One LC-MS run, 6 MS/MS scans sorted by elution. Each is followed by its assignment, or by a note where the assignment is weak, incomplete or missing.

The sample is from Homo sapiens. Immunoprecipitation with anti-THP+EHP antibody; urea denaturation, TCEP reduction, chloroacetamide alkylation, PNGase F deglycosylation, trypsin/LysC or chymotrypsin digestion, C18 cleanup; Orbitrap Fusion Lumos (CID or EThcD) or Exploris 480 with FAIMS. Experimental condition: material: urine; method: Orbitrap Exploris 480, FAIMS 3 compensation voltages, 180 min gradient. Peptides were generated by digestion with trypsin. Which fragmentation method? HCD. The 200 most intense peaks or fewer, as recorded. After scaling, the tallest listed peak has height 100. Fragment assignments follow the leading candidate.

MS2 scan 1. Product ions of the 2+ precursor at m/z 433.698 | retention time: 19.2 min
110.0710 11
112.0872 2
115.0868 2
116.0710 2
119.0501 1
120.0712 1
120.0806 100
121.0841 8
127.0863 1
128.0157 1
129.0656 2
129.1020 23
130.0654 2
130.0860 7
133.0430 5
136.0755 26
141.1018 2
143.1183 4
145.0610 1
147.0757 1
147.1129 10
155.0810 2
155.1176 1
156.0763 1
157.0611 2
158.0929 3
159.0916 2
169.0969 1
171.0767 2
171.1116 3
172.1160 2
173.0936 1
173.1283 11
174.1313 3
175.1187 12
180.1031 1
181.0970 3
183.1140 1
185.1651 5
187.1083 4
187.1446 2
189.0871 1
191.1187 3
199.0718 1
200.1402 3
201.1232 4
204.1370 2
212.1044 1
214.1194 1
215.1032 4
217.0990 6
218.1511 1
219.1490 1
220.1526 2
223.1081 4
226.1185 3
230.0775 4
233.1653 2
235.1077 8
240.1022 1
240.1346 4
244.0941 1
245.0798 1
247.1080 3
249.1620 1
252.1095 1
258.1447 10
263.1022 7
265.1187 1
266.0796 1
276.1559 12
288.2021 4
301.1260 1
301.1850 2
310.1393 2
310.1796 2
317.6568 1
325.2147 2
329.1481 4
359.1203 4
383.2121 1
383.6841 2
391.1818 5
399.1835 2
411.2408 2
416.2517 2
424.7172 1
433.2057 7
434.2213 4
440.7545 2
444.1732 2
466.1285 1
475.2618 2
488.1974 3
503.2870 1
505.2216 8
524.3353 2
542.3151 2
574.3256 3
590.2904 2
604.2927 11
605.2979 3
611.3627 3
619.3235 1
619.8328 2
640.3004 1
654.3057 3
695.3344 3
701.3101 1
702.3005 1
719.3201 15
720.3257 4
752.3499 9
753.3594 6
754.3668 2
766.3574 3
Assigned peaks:
| m/z | ion |
|---|---|
| 147.1129 | y1 |
| 276.1559 | y2 |
| 391.1818 | y3 |
| 505.2216 | y4 |
| 604.2927 | y5 |
| 719.3201 | y6 |
| 263.1022 | b2 |
| 129.1020 | y1-H2O |
| 130.0860 | y1-NH3 |
| 258.1447 | y2-H2O |
| 488.1974 | y4-NH3 |
| 701.3101 | y6-H2O |
| 235.1077 | a2 |
| 187.1083 | int(DV-CO) |
| 214.1194 | int(VN) |
| 215.1032 | int(DV) |
| 230.0775 | int(ND) |
| 329.1481 | int(DVN) |
| 359.1203 | int(NDE) |
| 444.1732 | int(DVND) |
| 120.0806 | imm. F |
| 121.0841 | imm. F M+1 |
| 605.2979 | y5 M+1 |
| 720.3257 | y6 M+1 |
Likeliest peptide: FDVNDEK (prob. 0.99)
Mods: none; Theoretical neutral mass: 865.3818 Da; Explained intensity: 51%; Measured neutral mass: 865.381 Da

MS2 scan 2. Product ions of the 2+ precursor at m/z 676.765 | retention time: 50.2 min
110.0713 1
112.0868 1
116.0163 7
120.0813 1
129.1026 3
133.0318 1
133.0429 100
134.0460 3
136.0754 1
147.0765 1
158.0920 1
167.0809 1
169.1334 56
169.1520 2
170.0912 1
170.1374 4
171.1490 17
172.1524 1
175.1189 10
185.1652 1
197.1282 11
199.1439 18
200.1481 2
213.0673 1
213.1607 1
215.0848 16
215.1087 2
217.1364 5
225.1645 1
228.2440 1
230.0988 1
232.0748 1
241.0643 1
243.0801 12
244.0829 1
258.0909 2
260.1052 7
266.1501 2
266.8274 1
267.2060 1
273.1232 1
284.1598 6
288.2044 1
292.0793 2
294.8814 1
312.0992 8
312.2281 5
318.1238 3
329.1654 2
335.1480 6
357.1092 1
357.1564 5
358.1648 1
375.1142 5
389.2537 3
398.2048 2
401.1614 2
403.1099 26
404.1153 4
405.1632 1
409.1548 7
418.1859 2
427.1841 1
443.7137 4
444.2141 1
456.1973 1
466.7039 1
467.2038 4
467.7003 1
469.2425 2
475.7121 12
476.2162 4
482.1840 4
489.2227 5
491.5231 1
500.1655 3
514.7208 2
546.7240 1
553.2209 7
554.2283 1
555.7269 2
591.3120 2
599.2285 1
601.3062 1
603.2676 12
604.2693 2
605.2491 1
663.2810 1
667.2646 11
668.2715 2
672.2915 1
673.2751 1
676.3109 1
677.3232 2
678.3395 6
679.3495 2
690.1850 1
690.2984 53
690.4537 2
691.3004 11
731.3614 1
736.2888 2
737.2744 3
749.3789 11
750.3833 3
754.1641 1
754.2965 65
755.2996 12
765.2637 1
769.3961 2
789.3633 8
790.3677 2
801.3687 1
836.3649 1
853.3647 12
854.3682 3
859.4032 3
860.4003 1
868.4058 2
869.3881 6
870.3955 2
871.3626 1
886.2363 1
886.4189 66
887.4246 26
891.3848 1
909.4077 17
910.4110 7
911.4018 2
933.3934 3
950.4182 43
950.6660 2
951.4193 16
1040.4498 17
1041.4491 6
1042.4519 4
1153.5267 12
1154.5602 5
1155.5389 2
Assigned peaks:
| m/z | ion |
|---|---|
| 175.1189 | y1 |
| 335.1480 | y2 |
| 482.1840 | y3 |
| 553.2209 | y4 |
| 667.2646 | y5 |
| 754.2965 | y6 |
| 853.3647 | y7 |
| 427.1841 | y7(2+) |
| 950.4182 | y8 |
| 475.7121 | y8(2+) |
| 555.7269 | y9(2+) |
| 243.0801 | b2 |
| 403.1099 | b3 |
| 500.1655 | b4 |
| 599.2285 | b5 |
| 158.0920 | y1-NH3 |
| 318.1238 | y2-NH3 |
| 418.1859 | y3-CH4SO |
| 489.2227 | y4-CH4SO |
| 603.2676 | y5-CH4SO |
| 690.2984 | y6-CH4SO |
| 736.2888 | y6-H2O |
| 737.2744 | y6-NH3 |
| 789.3633 | y7-CH4SO |
| 886.4189 | y8-CH4SO |
| 933.3934 | y8-NH3 |
| 443.7137 | y8-CH4SO(2+) |
| 466.7039 | y8-H2O(2+) |
| 467.2038 | y8-NH3(2+) |
| 546.7240 | y9-H2O(2+) |
| 116.0163 | a1 |
| 215.0848 | a2 |
| 375.1142 | a3 |
| 266.1501 | int(PVS-H2O) |
| 284.1598 | int(PVS) |
| 357.1564 | int(VC(cam)P) |
| 398.2048 | int(PVSN) |
| 469.2425 | int(PVSNA) |
| 112.0868 | imm. R-NH3 |
| 133.0429 | imm. C(cam) |
| 134.0460 | imm. C(cam) M+1 |
| 244.0829 | b2 M+1 |
| 404.1153 | b3 M+1 |
| 444.2141 | y8-CH4SO(2+) M+1 |
| 476.2162 | y8(2+) M+1 |
| 554.2283 | y4 M+1 |
| 604.2693 | y5-CH4SO M+1 |
| 668.2715 | y5 M+1 |
| 691.3004 | y6-CH4SO M+1 |
| 755.2996 | y6 M+1 |
| 790.3677 | y7-CH4SO M+1 |
| 854.3682 | y7 M+1 |
| 887.4246 | y8-CH4SO M+1 |
| 951.4193 | y8 M+1 |
Likeliest peptide: C(pyrocam)VC(cam)PVSNAM(ox)C(cam)R (prob. 0.75); else something unlisted (prob. 0.25)
Measured neutral mass: 1351.515 Da

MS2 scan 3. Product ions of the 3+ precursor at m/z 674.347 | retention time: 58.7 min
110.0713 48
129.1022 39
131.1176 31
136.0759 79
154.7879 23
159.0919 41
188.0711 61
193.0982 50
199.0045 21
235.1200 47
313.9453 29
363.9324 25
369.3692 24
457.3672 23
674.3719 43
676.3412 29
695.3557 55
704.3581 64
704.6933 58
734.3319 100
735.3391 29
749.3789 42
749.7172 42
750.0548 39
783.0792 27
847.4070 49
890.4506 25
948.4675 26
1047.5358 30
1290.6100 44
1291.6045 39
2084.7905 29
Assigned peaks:
| m/z | ion |
|---|---|
| 734.3319 | y6 |
| 847.4070 | y7 |
| 948.4675 | y8 |
| 1047.5358 | y9 |
| 1290.6100 | y12 |
| 695.3557 | y13(2+) |
| 890.4506 | y17(2+) |
| 110.0713 | imm. H |
| 735.3391 | y6 M+1 |
| 1291.6045 | y12 M+1 |
Likeliest peptide: LQGVPHVGAN(deam)VTLSC(cam)QSPR (prob. 0.85); else something unlisted (prob. 0.15)
Mods: deamidation on N10 and carbamidomethylation on C15; Theoretical neutral mass: 2020.0160 Da; Explained intensity: 34%; Measured neutral mass: 2020.019 Da

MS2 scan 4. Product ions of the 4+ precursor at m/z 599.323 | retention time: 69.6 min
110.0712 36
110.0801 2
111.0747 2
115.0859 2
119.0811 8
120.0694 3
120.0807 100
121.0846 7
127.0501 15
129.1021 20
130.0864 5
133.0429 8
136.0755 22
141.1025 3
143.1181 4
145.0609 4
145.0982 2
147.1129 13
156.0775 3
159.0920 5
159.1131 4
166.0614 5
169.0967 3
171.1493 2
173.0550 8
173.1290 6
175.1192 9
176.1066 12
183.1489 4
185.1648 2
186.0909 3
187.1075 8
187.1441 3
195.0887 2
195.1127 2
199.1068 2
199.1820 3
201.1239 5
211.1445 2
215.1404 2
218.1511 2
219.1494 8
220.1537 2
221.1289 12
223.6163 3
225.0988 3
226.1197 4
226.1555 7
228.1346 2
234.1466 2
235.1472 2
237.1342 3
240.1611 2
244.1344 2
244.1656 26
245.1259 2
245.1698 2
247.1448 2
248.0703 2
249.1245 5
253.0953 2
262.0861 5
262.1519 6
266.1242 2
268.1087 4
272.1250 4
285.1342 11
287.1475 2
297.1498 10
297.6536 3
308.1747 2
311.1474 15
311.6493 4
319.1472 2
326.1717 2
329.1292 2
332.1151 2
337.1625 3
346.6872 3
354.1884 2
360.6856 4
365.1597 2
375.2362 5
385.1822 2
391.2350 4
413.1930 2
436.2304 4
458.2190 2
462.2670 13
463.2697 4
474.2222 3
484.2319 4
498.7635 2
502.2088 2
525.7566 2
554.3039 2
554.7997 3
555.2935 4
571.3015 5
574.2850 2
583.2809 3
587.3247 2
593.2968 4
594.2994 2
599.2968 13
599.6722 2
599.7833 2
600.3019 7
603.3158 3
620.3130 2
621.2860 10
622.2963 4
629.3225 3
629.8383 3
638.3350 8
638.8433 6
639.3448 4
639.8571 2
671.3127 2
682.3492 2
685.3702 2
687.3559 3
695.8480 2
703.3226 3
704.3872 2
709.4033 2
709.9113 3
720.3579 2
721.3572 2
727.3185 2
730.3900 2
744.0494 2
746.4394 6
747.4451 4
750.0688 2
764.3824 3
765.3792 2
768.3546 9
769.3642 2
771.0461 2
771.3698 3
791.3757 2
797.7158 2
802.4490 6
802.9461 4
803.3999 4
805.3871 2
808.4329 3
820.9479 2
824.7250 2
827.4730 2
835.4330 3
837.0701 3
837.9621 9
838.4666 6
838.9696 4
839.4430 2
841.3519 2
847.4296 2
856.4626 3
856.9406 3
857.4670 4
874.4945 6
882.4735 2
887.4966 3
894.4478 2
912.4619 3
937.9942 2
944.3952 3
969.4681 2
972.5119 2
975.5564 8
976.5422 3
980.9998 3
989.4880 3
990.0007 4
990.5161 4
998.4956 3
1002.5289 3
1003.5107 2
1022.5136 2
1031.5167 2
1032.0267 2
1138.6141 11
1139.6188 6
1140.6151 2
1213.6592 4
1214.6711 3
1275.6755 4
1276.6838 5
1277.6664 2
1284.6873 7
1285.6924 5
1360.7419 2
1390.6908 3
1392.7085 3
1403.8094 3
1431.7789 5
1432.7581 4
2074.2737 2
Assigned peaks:
| m/z | ion |
|---|---|
| 147.1129 | y1 |
| 244.1656 | y2 |
| 391.2350 | y3 |
| 709.4033 | y12(2+) |
| 802.4490 | y14(2+) |
| 837.9621 | y15(2+) |
| 887.4966 | y16(2+) |
| 285.1342 | b2 |
| 413.1930 | b3 |
| 484.2319 | b4 |
| 621.2860 | b5 |
| 311.1474 | b5(2+) |
| 720.3579 | b6 |
| 360.6856 | b6(2+) |
| 937.9942 | b17(2+) |
| 1002.5289 | b18(2+) |
| 750.0688 | b20(3+) |
| 129.1021 | y1-H2O |
| 130.0864 | y1-NH3 |
| 226.1555 | y2-H2O |
| 308.1747 | y5-H2O(2+) |
| 703.3226 | b6-NH3 |
| 593.2968 | a5 |
| 228.1346 | int(VAG) |
| 337.1625 | int(HQA) |
| 436.2304 | int(QAHV) |
| 474.2222 | int(HQAH) |
| 110.0712 | imm. H |
| 120.0807 | imm. F |
| 111.0747 | imm. H M+1 |
| 121.0846 | imm. F M+1 |
| 245.1698 | y2 M+1 |
| 311.6493 | b5(2+) M+1 |
| 594.2994 | a5 M+1 |
| 709.9113 | y12(2+) M+1 |
| 802.9461 | y14(2+) M+1 |
| 838.4666 | y15(2+) M+1 |
| 838.9696 | y15(2+) M+2 |
Likeliest peptide: FHQAHVAGETVARPLFLEFPK (prob. 0.90)
Mods: none; Theoretical neutral mass: 2393.2644 Da; Explained intensity: 36%; Measured neutral mass: 2393.263 Da

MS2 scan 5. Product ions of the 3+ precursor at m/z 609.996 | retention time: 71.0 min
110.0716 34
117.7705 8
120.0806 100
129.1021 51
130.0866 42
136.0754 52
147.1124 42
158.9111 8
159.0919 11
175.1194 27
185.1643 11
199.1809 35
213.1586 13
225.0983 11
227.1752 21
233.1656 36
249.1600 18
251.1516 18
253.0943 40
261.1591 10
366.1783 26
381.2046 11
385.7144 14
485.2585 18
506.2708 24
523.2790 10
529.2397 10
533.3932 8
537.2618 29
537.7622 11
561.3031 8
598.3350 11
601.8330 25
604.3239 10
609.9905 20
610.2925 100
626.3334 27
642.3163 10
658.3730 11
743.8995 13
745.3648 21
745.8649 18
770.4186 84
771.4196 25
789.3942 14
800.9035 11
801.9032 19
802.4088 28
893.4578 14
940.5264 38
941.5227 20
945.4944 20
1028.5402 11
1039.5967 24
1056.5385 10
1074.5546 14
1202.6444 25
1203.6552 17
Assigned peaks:
| m/z | ion |
|---|---|
| 147.1124 | y1 |
| 770.4186 | y7 |
| 385.7144 | y7(2+) |
| 940.5264 | y9 |
| 1039.5967 | y10 |
| 1202.6444 | y11 |
| 601.8330 | y11(2+) |
| 658.3730 | y12(2+) |
| 523.2790 | y14(3+) |
| 261.1591 | b2 |
| 626.3334 | b5 |
| 789.3942 | b6 |
| 945.4944 | b8 |
| 129.1021 | y1-H2O |
| 130.0866 | y1-NH3 |
| 233.1656 | a2 |
| 598.3350 | a5 |
| 604.3239 | prec-NH3(3+) |
| 225.0983 | int(DH-CO) |
| 251.1516 | int(HL) |
| 253.0943 | int(DH) |
| 366.1783 | int(LDH) |
| 529.2397 | int(DHLY) |
| 110.0716 | imm. H |
| 120.0806 | imm. F |
| 136.0754 | imm. Y |
| 771.4196 | y7 M+1 |
| 941.5227 | y9 M+1 |
| 1203.6552 | y11 M+1 |
Likeliest peptide: FLDHLYVGIPRPSGEK (prob. 0.99)
Mods: none; Theoretical neutral mass: 1826.9679 Da; Explained intensity: 61%; Measured neutral mass: 1826.966 Da

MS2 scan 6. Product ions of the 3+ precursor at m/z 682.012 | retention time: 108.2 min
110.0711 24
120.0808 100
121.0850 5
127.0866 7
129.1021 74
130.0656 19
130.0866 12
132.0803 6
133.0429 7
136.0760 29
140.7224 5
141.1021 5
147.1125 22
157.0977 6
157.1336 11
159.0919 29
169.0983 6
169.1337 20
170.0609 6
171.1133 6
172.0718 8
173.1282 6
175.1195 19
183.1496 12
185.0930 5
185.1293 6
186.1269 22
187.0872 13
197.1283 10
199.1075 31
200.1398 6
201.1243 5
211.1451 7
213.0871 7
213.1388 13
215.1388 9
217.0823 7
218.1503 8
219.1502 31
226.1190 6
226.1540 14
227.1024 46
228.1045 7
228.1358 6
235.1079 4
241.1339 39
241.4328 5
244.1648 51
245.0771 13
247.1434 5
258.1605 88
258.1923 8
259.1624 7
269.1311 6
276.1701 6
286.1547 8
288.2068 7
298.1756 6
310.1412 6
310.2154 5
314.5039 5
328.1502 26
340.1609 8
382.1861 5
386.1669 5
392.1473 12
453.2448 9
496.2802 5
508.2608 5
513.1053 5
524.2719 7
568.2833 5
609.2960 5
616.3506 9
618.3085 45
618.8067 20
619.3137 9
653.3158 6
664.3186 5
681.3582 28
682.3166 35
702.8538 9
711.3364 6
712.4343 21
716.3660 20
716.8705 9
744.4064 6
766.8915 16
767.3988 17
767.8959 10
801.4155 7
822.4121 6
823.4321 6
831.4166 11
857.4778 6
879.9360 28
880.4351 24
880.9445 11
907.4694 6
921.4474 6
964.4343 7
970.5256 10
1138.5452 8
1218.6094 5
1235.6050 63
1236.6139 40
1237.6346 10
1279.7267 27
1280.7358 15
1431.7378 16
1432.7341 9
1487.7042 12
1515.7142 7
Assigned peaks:
| m/z | ion |
|---|---|
| 147.1125 | y1 |
| 244.1648 | y2 |
| 616.3506 | y5 |
| 744.4064 | y6 |
| 1138.5452 | y10 |
| 1235.6050 | y11 |
| 618.3085 | y11(2+) |
| 1431.7378 | y13 |
| 716.3660 | y13(2+) |
| 766.8915 | y14(2+) |
| 831.4166 | y15(2+) |
| 879.9360 | y16(2+) |
| 286.1547 | b2 |
| 129.1021 | y1-H2O |
| 130.0866 | y1-NH3 |
| 226.1540 | y2-H2O |
| 609.2960 | y11-H2O(2+) |
| 822.4121 | y15-H2O(2+) |
| 258.1605 | a2 |
| 298.1756 | int(TPV) |
| 310.1412 | int(PET-H2O) |
| 328.1502 | int(PET) |
| 524.2719 | int(PETPV) |
| 133.0429 | imm. C(cam) |
| 159.0919 | imm. W |
| 259.1624 | a2 M+1 |
| 618.8067 | y11(2+) M+1 |
| 619.3137 | y11(2+) M+2 |
| 716.8705 | y13(2+) M+1 |
| 767.3988 | y14(2+) M+1 |
| 767.8959 | y14(2+) M+2 |
| 880.4351 | y16(2+) M+1 |
| 880.9445 | y16(2+) M+2 |
| 1236.6139 | y11 M+1 |
| 1432.7341 | y13 M+1 |
Likeliest peptide: WVPETPVPGSDLQVC(cam)LPK plus a sodium ion in place of a proton (+21.982 Da), site not determined (prob. 0.90)
Measured neutral mass: 2043.014 Da